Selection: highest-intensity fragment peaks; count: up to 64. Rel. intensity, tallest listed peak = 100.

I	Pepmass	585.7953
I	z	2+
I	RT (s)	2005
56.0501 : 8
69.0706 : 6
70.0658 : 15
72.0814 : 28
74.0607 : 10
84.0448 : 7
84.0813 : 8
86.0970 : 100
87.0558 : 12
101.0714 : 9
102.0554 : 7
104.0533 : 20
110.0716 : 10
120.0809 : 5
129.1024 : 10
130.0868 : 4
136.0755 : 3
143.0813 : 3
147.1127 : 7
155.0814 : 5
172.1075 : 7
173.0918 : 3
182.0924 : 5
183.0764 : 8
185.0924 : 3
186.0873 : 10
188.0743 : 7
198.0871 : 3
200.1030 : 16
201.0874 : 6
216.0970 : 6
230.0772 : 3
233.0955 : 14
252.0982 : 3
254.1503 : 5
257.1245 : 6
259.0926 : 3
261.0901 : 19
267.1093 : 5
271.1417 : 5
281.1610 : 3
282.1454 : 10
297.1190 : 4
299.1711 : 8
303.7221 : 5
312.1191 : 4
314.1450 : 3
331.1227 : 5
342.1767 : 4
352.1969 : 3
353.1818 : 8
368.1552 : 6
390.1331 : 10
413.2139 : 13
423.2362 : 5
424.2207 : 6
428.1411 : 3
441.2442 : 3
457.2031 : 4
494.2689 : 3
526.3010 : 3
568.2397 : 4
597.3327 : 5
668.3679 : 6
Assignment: MEELAAIHEK (confidence 99%)
Modified residues: none | Precursor mass error: +0.8 ppm | Precursor neutral mass: 1169.576 Da
Fragment annotation: 84.04 [E-H2O immonium]; 84.08 [K-NH3 immonium]; 86.10 [L/I immonium]; 102.06 [E immonium]; 104.05 [M immonium]; 110.07 [H immonium]; 129.10 [y1-H2O]; 130.09 [y1-NH3]; 143.08 [internal-AA]; 147.11 [y1]; 233.10 [a2]; 259.09 [internal-EE]; 261.09 [b2]; 267.11 [internal-HE]; 299.17 [y5++]; 390.13 [b3]; 413.21 [y3]; 526.30 [y4]; 597.33 [y5]; 668.37 [y6]

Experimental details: Species: Fructobacillus tropaeoli. Experimental condition: strain: CRL 2034; material: cell-free extract; medium: MRSf; time: 24 h growth; extract: size-exclusion chromatography selenium peak fraction, trypsin digest. Protease used: trypsin. Data were collected with HCD fragmentation on Q Exactive HF.